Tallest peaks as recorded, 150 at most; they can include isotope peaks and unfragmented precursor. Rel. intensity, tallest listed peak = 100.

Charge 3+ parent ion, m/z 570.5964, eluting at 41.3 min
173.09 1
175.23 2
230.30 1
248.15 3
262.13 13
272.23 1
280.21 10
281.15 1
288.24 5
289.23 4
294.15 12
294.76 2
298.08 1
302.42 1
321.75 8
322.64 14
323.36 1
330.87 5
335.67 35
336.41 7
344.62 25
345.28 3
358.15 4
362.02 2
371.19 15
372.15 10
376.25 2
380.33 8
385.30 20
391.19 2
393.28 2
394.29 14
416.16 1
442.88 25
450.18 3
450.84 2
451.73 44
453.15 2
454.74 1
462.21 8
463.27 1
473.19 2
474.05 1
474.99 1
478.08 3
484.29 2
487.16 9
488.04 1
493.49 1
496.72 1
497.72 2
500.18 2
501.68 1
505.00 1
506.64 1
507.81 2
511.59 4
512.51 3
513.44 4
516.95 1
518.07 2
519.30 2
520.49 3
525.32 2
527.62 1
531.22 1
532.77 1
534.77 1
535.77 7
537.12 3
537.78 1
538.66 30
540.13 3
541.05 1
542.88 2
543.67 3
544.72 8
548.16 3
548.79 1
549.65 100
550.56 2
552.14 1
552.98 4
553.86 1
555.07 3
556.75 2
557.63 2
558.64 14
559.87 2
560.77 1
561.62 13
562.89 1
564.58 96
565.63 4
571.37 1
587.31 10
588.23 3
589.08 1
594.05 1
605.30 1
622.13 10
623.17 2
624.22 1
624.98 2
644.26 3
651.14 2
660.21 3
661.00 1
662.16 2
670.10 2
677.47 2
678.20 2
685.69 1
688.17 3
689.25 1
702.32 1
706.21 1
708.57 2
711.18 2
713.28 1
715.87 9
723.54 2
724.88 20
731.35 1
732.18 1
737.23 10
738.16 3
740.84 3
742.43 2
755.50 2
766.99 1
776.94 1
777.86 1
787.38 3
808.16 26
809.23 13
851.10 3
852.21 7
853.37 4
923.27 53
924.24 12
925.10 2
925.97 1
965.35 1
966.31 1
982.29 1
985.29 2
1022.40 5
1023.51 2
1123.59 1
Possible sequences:
1) (+229.16)-YGHTVN(+0.98)ADC(+57.02)AESR - 99%
Formula: C67[13C]4H109N20[15N]O26S
Calculated monoisotopic mass: 1708.7678 Da
Matched intensity: 46%
Bond coverage: 8 of 12
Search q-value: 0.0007
Protein match: CRE-TAG-53 protein (PAPYR_2922, A0ABQ8UND7)
Position in protein: 144-156
Organism: Paratrimastix pyriformis
Observed mass: 1708.767 Da
What each peak is: 262.13 (y2) | 622.13 (y5) | 737.23 (y6) | 808.16 (y7) | 923.27 (y8) | 1022.40 (y9) | 511.59 (y9^2) | 450.18 (b2) | 587.31 (b3) | 294.15 (b3^2) | 344.62 (b4^2) | 787.38 (b5) | 394.29 (b5^2) | 451.73 (b6^2) | 487.16 (b7^2) | 544.72 (b8^2) | 724.88 (b11^2) | 442.88 (b6-H2O^2) | 715.87 (b11-H2O^2) | 564.58 (prec-H2O^3) | 588.23 (b3 13C) | 623.17 (y5 13C) | 738.16 (y6 13C) | 809.23 (y7 13C) | 924.24 (y8 13C) | 1023.51 (y9 13C)

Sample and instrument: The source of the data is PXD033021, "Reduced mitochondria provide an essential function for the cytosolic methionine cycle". The sample was sourced from Paratrimastix pyriformis. Conditions of this sample: material: cells; tmt channels: differential centrifugation subcellular fractions (LOPIT). Protein cleavage by trypsin. Instrument = Orbitrap Fusion; fragmentation = CID. Expect fragment mass errors of up to 0.5 m/z.